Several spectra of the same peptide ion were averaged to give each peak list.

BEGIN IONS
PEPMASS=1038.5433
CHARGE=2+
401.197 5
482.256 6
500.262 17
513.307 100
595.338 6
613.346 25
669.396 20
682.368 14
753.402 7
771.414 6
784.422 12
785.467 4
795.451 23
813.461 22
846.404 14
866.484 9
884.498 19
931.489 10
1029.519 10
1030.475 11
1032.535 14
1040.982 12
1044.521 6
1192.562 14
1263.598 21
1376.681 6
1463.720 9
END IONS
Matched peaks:
y5	513.307
y7 +GV	669.396
y8 +D	784.422
y9 +F	931.489
y10 +T	1032.535
y11 +C[Carbamidomethyl]	1192.562
y12 +A	1263.598
y13 +L	1376.681
y14 +S	1463.720
b4	401.197
b5 +V	500.262
b6 +L	613.346
b8 +SL	813.461
b9 +A	884.498
b10 +C[Carbamidomethyl]	1044.521
b5-H2O	482.256
b6-H2O	595.338
b7-H2O	682.368
b8-H2O	795.451
b9-H2O	866.484
a8	785.467
precursor-H2O++	1029.519
Possible sequences:
1. LGTEVLSLAC[Carbamidomethyl]TFDGVPALGR (prob. 0.99)
Elemental formula: C91H150N24O29S; Theoretical neutral mass: 2075.0721 Da; Intensity explained: 88%; Bond coverage: 11 of 19; Order not shown by the fragments: L1-E4, G14-V15, P16-R20

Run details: Species: Zea mays. MS/MS fragmentation: CID.